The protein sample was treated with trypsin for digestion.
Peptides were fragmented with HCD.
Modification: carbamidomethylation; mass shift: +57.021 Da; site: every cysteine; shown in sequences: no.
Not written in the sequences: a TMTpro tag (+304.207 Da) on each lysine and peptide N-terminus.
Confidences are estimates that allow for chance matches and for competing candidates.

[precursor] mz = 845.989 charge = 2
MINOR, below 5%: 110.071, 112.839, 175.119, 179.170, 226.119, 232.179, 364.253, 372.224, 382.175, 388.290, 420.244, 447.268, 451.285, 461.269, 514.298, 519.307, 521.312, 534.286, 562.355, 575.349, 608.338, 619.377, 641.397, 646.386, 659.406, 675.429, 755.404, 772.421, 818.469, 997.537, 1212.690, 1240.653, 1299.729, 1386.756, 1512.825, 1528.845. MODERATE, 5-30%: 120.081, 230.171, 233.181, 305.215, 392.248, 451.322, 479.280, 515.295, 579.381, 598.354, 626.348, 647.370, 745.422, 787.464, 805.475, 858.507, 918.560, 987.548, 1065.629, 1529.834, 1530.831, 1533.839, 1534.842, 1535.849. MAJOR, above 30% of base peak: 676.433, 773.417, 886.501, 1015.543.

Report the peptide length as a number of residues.
9 residues.

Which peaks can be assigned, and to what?
y(1) +K = 451.322, y(2) +Q = 579.381, y(3) +P = 676.433, y(4) +E = 805.475, y(5) +I = 918.560, y(6) +F = 1065.629, y(7) +F = 1212.690, y(8) +S = 1299.729, b(1) +S = 392.248, b(2) +S = 479.280, b(3) +F = 626.348, b(4) +F = 773.417, b(5) +I = 886.501, b(6) +E = 1015.543, b(8) +PQ = 1240.653, y(2)-NH3 = 562.355, y(3)-NH3 = 659.406, y(4)-H2O = 787.464, b(2)-H2O = 461.269, b(3)-H2O = 608.338, b(4)-H2O = 755.404, b(6)-H2O = 997.537, a(1) = 364.253, a(2) = 451.285, a(3) = 598.354, a(4) = 745.422, a(5) = 858.507, a(6) = 987.548, int(PQ) = 226.119, int(SFF) = 382.175, F immonium = 120.081, tag ion = 305.215

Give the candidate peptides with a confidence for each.
- SSFFIEPQK (prob. 99%)